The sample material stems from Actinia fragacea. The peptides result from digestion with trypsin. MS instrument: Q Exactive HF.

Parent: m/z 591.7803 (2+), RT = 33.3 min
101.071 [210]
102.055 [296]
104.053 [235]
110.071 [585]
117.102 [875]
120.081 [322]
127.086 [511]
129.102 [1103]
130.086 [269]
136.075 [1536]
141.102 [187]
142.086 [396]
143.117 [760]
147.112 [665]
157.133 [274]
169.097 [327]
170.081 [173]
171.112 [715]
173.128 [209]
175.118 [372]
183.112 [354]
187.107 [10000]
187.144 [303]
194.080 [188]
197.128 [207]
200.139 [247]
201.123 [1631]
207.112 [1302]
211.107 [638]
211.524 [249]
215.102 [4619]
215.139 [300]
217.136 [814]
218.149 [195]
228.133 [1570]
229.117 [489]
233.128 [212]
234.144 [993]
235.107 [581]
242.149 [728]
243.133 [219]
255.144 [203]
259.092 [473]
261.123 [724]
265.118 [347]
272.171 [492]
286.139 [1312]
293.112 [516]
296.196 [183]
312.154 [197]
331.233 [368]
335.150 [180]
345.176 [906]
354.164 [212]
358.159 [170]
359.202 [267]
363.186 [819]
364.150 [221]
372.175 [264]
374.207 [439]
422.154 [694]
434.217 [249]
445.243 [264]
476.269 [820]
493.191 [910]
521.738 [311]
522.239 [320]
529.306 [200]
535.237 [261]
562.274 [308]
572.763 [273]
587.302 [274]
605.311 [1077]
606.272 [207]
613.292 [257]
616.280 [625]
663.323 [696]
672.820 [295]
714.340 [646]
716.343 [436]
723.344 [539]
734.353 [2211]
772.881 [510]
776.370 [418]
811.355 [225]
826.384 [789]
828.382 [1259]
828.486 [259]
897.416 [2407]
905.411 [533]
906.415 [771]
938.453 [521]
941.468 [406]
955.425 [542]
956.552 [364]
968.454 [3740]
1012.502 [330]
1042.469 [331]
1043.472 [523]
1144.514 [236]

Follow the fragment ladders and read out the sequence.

Precursor m/z = 591.7803, charge = 2+, neutral mass = 1181.546 Da.

y series, read from the C-terminus, beginning at water plus a proton (19.018):
y1 147.112: +128.094 = K
y2 234.144: +87.032 = S
y3 363.186: +129.042 = E
y4 476.269: +113.083 = L/I
y5 605.311: +129.042 = E
y6 734.353: +129.042 = E
y7 897.416: +163.063 = Y
y8 968.454: +71.038 = A
Subtracting the last y ion from MH+: 214.10 = a gap (could be D + V, in either order)

Beginning at a proton (1.007), read the b ions from the N-terminus:
b2 215.102: +214.095 = a gap (could be D + V, in either order)
b3 286.139: +71.037 = A

Result: <214.095>AYEELESK, incomplete where a mass is shown. I and L are not distinguished.

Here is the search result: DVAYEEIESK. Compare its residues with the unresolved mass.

DV accounts for the 214.095 gap (calc. 214.095).
The whole peptide comes to 1181.545 Da, against 1181.546 measured.

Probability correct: 0.99
Peak labels:
- a2, 187.107
- b2, 215.102
- y8, 968.454
- y7, 897.416
- y6, 734.353
- Imm-Y, 136.075
- b3, 286.139
- int. AY-CO, 207.112
- y1-H2O, 129.102
- y5, 605.311
- y2, 234.144
- int. AYEE, 493.191
- y3-H2O, 345.176
- y4, 476.269
- y3, 363.186
- int. VA-CO, 143.117
- int. VA, 171.112
- int. YEE, 422.154
- y1, 147.112
- int. AY, 235.107
- int. YE, 293.112
- int. EE, 259.092
- y6-H2O, 716.343
- int. YE-CO, 265.118
- int. EI-CO, 215.139
- Imm-E, 102.055
- y5-H2O, 587.302
- y1-NH3, 130.086
- int. EEI, 372.175
- int. YEEI, 535.237
- int. AYE, 364.150
- int. EI, 243.133
- int. EEI-H2O, 354.164
Looks chimeric with: VQVTLSTHEC(+57.02)SGLSPR, 3+, precursor 590.97. Ions: y1 175.118, b2 228.133, y2 272.171, y3 359.202, y5 529.306, y7 776.370, y8 905.411, y9 1042.469